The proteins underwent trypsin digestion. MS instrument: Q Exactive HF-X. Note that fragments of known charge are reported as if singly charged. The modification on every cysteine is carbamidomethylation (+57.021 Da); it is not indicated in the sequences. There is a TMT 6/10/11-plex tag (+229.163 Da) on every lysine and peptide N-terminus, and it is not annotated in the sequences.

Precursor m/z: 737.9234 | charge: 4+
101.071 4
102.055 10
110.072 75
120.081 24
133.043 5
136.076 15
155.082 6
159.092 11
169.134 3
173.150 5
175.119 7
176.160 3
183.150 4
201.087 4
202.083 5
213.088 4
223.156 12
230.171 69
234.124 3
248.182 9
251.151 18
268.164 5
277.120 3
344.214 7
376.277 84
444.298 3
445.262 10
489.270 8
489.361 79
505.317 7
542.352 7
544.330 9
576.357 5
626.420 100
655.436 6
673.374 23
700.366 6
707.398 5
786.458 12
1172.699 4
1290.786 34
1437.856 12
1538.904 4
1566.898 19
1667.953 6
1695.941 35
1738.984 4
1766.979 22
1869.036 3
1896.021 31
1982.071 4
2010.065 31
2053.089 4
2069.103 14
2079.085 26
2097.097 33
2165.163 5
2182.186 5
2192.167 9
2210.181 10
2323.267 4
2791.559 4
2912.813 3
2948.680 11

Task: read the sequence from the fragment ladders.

A precursor at m/z 737.9234 with charge 4+ means a neutral mass of 2947.664 Da.

Here is the y series, read from the C-terminus and starting from water plus a proton (19.018):
y1 376.277: +357.259 = K(+229.16)
y2 489.361: +113.084 = L/I
y3 626.420: +137.059 = H
Going from the last y ion to the whole peptide (MH+): 2322.25 = an unread stretch

In the b series, reading runs from the N-terminus and begins at a proton (1.007):
b1 344.214: +343.207 = N with the terminal +229.16
b2 445.262: +101.048 = T
b3 544.330: +99.068 = V
b4 673.374: +129.044 = E
b5 786.458: +113.084 = L/I
b7 1290.786: +504.328 = tentatively F + K(+229.16), order unknown
b8 1437.856: +147.070 = F
b9 1566.898: +129.042 = E
b10 1695.941: +129.043 = E
b11 1766.979: +71.038 = A
b12 1896.021: +129.042 = E
b13 2010.065: +114.044 = N
b14 2097.097: +87.032 = S
b15 2210.181: +113.084 = L/I
b16 2323.267: +113.086 = L/I
(MH+ - H2O) less the final b ion: 607.39 = an unread stretch

Sequence with mass gaps: NTVEL[504.328 Da]FEEAENSLLHLK. L stands for leucine or isoleucine, which have the same mass.

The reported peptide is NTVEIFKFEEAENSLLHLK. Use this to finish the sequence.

504.328 Da is FK[TMT6plex], whose residues add up to 504.326.
Whole peptide: calculated 2947.663 Da, measured 2947.664.

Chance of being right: 99%
Matched peaks: 102.055: Imm-E, 110.072: Imm-H, 120.081: Imm-F, 201.087: internal EA, 202.083: internal NS, 223.156: internal LH-CO, 230.171: tag ion, 251.151: internal LH, 277.120: internal FE, 344.214: b1, 376.277: y1, 445.262: b2, 489.270: internal VEIF, 489.361: y2, 544.330: b3, 626.420: y3, 673.374: b4, 786.458: b5, 1290.786: b7, 1437.856: b8, 1538.904: a9, 1566.898: b9, 1667.953: a10, 1695.941: b10, 1738.984: a11, 1766.979: b11, 1896.021: b12, 1982.071: a13, 2010.065: b13, 2069.103: a14, 2079.085: b14-H2O, 2097.097: b14, 2182.186: a15, 2192.167: b15-H2O, 2210.181: b15, 2323.267: b16, 2948.680: precursor